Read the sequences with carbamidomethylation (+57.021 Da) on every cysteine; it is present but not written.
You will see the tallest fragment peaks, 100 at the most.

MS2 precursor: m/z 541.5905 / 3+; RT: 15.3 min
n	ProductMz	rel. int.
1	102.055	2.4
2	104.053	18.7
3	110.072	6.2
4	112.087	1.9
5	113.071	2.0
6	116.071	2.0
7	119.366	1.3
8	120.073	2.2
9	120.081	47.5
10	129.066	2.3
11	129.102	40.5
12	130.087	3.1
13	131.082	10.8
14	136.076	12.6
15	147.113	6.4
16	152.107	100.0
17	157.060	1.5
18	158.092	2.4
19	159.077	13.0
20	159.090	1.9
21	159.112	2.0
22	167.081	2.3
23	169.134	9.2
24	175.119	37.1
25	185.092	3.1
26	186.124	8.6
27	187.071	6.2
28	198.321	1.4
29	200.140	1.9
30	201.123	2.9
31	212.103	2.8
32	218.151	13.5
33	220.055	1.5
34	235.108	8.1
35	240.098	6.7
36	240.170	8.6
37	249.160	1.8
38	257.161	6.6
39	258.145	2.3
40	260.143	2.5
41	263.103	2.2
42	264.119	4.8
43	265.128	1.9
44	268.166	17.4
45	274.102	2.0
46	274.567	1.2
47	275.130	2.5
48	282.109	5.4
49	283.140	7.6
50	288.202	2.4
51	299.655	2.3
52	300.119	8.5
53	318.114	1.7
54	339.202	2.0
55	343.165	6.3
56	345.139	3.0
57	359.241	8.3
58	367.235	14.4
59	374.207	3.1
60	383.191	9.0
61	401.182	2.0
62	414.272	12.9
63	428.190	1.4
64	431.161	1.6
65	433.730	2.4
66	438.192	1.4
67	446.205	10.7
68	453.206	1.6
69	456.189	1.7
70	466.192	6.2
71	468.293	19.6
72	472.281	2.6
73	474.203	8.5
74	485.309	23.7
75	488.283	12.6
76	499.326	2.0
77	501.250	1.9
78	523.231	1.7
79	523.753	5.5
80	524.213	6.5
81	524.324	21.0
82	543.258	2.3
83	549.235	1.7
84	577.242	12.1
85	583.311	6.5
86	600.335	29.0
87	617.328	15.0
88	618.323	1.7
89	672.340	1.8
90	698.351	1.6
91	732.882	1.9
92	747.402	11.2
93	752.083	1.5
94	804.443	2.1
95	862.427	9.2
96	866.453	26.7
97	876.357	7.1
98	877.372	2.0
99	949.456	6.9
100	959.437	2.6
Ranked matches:
1. MKGEMPSDFDAK(cr)AK (prob. 0.99)
Chemical formula: C70H111N17O23S2; Monoisotopic mass: 1621.7480 Da; Error: +1.0 ppm; Matched intensity: 38%; Bonds covered: 11 of 13; Species: Escherichia coli; Observed mass: 1621.750 Da; Stretches of unproven order: M1-K2, G3-E4
Fragment assignments: 102.055 = imm E; 104.053 = imm M; 120.081 = imm F; 129.102 = y(1)-H2O; 130.087 = y(1)-NH3; 147.113 = y(1); 200.140 = y(2)-H2O; 201.123 = y(2)-NH3; 218.151 = y(2); 260.143 = b(2); 282.109 = internal-PSD-H2O; 300.119 = internal-PSD; 339.202 = internal-AK(cr)A; 374.207 = y(6)^2; 383.191 = internal-DAK(cr); 414.272 = y(3); 428.190 = b(4)-H2O; 431.161 = internal-MPSD; 446.205 = b(4); 485.309 = y(4); 523.753 = y(9)^2; 577.242 = b(5); 583.311 = y(5)-NH3; 600.335 = y(5); 747.402 = y(6); 862.427 = y(7); 876.357 = b(8); 949.456 = y(8)

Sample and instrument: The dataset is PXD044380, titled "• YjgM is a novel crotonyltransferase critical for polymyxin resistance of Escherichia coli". This sample is of Escherichia coli origin. Sample details: material: whole-cell protein; genotype: wild type; extract: crotonyl-lysine peptide enrichment. Digest: trypsin. Mass spectrometer: Q Exactive. Fragmentation method: HCD.